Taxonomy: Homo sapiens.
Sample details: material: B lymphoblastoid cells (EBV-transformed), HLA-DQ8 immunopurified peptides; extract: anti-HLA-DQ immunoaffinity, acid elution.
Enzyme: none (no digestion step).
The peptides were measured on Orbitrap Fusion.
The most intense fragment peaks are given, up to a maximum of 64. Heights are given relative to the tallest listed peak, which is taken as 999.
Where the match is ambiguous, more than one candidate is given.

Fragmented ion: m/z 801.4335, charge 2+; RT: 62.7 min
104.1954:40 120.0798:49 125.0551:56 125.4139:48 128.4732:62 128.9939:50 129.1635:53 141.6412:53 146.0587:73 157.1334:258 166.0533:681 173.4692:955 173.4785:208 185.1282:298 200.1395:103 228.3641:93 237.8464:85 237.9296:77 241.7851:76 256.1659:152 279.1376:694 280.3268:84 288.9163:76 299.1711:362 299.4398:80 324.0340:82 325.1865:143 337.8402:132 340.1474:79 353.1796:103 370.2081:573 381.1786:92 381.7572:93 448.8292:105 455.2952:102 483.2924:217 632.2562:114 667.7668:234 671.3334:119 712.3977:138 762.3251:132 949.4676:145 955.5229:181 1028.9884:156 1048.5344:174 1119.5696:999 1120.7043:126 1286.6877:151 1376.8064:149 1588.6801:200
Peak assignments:
ion	m/z
a2	157.13
y1	166.05
b2	185.13
internal-KA	200.14
b3	256.17
y2	279.14
internal-LAN	299.17
b4-NH3	353.18
b4	370.21
a5	455.30
b5	483.29
y8	949.47
y9	1048.53
y10	1119.57
Top hit: ALANIAVDKANLEIM[+15.9949] - very high
Modified residues: oxidation on M15; Chemical formula: C69H120N18O23S; Calculated monoisotopic mass: 1600.8494 Da; Mass error: +1.9 ppm; Matched intensity: 51%; From protein: HLA class II histocompatibility antigen, DR alpha chain (HLA-DRA, P01903); Protein positions: 84-98; Measured neutral mass: 1600.852 Da; Residues whose order the peaks leave open: A1-L2, D8-E13